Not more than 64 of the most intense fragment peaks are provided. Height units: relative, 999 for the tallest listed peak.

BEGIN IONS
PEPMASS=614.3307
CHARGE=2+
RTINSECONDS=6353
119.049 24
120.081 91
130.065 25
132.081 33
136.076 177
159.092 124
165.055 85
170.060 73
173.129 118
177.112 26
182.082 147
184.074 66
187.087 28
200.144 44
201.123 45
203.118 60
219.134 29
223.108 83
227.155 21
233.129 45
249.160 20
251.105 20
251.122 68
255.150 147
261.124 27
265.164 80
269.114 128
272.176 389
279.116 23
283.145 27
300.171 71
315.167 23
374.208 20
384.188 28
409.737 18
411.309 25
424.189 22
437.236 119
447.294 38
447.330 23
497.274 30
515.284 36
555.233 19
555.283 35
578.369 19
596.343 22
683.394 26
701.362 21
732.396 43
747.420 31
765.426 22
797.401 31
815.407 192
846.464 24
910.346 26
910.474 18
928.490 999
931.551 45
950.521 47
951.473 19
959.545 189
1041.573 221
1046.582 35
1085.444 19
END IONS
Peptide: WILNRYLSY (confident)
Modified residues: none | Chemical formula: C60H86N14O14 | Monoisotopic mass: 1226.6448 Da | Precursor mass error: +1.7 ppm | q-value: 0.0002 | Protein match: Aminopeptidase N (ANPEP, P15144) | Residues: 839-847 | Organism: Homo sapiens | Neutral mass: 1226.647 Da | Order not fixed by the main ion series: none
Peaks accounted for:
136.076	imm. Y
159.092	imm. W
173.129	internal-LS-CO
182.082	y1
201.123	internal-LS
251.105	y2-H2O
269.114	y2
272.176	a2
300.171	b2
515.284	b8-NH3²⁺
683.394	b5
701.362	y5
797.401	y6-H2O
815.407	y6
846.464	b6
910.474	y7-H2O
928.490	y7
931.551	a7
959.545	b7
1041.573	y8
1046.582	b8

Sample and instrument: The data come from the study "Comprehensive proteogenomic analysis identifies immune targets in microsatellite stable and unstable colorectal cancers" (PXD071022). Source organism: Homo sapiens. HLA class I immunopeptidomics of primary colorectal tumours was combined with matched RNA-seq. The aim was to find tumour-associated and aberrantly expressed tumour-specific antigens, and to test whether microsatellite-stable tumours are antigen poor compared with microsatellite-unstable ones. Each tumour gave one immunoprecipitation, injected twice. Recorded for this sample: material: primary tumor tissue (colon); clinical group: colorectal adenocarcinoma; extract: HLA class I peptides (W6/32 immunoprecipitation). Proteolytic digestion was not part of the sample preparation. Run on Orbitrap Ascend.